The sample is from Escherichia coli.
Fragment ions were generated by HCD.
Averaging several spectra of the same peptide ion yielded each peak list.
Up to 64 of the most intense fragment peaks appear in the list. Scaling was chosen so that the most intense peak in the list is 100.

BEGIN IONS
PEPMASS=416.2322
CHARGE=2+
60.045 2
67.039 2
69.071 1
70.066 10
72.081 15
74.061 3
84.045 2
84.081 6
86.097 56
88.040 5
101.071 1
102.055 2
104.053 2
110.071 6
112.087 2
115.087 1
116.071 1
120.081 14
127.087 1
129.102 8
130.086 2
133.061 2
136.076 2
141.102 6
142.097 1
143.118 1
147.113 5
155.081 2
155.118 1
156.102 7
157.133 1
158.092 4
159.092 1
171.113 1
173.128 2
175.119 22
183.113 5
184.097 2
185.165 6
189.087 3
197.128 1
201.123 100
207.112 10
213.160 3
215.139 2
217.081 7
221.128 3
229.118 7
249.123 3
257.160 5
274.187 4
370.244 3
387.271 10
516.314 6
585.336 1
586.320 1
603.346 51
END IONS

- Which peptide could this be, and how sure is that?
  {"DISELVR": "99%"}

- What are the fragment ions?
  imm S 60.045, imm V 72.081, imm E-H2O 84.045, imm L/I 86.097, a1 88.040, imm E 102.055, imm R-NH3 112.087, y1-NH3 158.092, y1 175.119, int LV-CO 185.165, int SE-CO 189.087, a2 201.123, int LV 213.160, int SE 217.081, b2 229.118, y2-NH3 257.160, y2 274.187, y3-NH3 370.244, y3 387.271, y4 516.314, y5-H2O 585.336, y5-NH3 586.320, y5 603.346

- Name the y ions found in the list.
  y1, y2, y3, y4 and y5.